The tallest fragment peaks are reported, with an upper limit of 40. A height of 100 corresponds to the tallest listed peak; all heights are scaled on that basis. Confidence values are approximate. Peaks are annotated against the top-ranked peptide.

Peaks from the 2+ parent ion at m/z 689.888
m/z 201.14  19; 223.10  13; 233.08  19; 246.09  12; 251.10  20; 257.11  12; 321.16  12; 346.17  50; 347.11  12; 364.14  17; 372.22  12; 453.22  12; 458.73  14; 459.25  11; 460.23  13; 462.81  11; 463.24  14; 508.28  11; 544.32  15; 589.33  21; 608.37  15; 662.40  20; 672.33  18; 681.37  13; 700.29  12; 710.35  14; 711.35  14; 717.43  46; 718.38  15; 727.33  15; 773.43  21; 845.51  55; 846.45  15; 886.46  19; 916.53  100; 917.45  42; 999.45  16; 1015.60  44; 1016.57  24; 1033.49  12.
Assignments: a2 = 223.10, b2-H2O = 233.08, b2 = 251.10, y2-NH3 = 257.11, b3-H2O = 346.17, b3 = 364.14, y8++ = 458.73, y4 = 460.23, b4 = 463.24, y9++ = 508.28, y5 = 589.33, y11++ = 608.37, b6 = 662.40, y6 = 717.43, y6 13C = 718.38, b7-NH3 = 773.43, y7 = 845.51, y7 13C = 846.45, y8 = 916.53, y8 13C = 917.45, y9 = 1015.60, y9 13C = 1016.57
Likeliest peptide: YSLVAKQESVVR (prob. 99%)
Formula: C61H103N17O19 | Calculated mass: 1377.7616 Da | Intensity explained: 71% | Bond coverage: 8 of 11 | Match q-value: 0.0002 | From protein: Inner centromere protein (INCENP, Q9NQS7) | Location: 322-333 | Observed mass: 1377.761 Da | Stretches of unproven order: S9-R12

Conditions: The sample was prepared from Homo sapiens. Proximity labeling with split TurboID in HEK293A cells co-transfected with NTD-RRP1B and CTD-PP1g, labeled with biotin for 4 h, to identify proteins near the RRP1B–PP1γ complex. Biotinylated proteins were affinity-purified and either digested on-bead or separated by SDS-PAGE. Proteins were proteolysed with trypsin. For these measurements the instrument was LTQ Orbitrap and fragmentation was done by HCD. Low-resolution MS/MS; allow 0.5 m/z on fragment masses.